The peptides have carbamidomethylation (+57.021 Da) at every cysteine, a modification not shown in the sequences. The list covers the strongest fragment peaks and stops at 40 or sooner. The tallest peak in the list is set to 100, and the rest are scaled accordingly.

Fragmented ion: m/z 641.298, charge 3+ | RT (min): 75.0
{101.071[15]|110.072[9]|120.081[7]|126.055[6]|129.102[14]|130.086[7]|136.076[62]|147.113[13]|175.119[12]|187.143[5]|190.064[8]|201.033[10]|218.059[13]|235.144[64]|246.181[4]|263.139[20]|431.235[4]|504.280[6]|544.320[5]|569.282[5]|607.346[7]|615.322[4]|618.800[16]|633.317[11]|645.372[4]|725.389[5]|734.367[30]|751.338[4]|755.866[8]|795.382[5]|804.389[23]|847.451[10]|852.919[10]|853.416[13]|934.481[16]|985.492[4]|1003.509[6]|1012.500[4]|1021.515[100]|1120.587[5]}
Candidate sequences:
1. GCPPPYHTFEEPTYVK 90%
PTMs: only the fixed ones; Theoretical neutral mass: 1920.8716 Da; Matched intensity: 36%; Cleavages seen: 7 of 15; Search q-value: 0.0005
Assigned peaks: imm. Y 136.08, y13++ 804.39, y1-H2O 129.10, b2 218.06, y1 147.11, y14++ iso1 853.42, y14++ 852.92, imm. H 110.07, a2 190.06, y12++ 755.87, imm. F 120.08, y1-NH3 130.09, y5 607.35, y13-H2O++ 795.38, y2 246.18, y8 1012.50

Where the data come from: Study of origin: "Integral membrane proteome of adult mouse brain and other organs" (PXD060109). Source species: Mus musculus. Conditions of this sample: genotype: wild type; material: heart; extract: integral membrane fraction (carbonate-extracted); time: adult. The digesting enzyme was trypsin.